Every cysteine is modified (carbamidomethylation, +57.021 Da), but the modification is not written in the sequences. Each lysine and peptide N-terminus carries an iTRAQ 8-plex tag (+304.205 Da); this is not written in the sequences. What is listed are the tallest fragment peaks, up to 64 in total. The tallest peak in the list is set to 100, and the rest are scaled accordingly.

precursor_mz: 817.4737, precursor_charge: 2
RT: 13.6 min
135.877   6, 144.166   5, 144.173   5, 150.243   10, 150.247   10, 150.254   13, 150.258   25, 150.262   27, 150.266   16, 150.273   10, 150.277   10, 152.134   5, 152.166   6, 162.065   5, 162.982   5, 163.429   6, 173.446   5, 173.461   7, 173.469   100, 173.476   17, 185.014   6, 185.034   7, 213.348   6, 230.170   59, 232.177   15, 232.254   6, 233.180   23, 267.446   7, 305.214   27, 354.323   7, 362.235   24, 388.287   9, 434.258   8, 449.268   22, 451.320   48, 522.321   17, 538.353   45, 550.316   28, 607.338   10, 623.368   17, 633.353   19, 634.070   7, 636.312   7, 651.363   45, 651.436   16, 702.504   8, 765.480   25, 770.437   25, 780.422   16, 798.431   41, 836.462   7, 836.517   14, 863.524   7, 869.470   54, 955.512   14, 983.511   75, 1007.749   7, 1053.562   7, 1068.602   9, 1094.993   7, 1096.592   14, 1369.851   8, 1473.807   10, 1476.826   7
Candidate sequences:
1. GSTTFANISK: high
PTMs: only the fixed ones; Precursor mass error: +2.0 ppm; From protein: FACT complex subunit POB3 (POB3, Q04636); Protein's organism: Saccharomyces cerevisiae; Order not shown by the fragments: none
Fragment assignments: 451.320 y1 +K, 538.353 y2 +S, 651.436 y3 +I, 765.480 y4 +N, 836.517 y5 +A, 362.235 b1 +G, 449.268 b2 +S, 550.316 b3 +T, 651.363 b4 +T, 798.431 b5 +F, 869.470 b6 +A, 983.511 b7 +N, 1096.592 b8 +I, 633.353 b4-18, 780.422 b5-18, 522.321 a3, 623.368 a4, 770.437 a5, 955.512 a7, 1068.602 a8, 305.214 whole tag

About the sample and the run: Sample from Saccharomyces cerevisiae. Protein digestion was performed with trypsin. How were the ions fragmented? By HCD.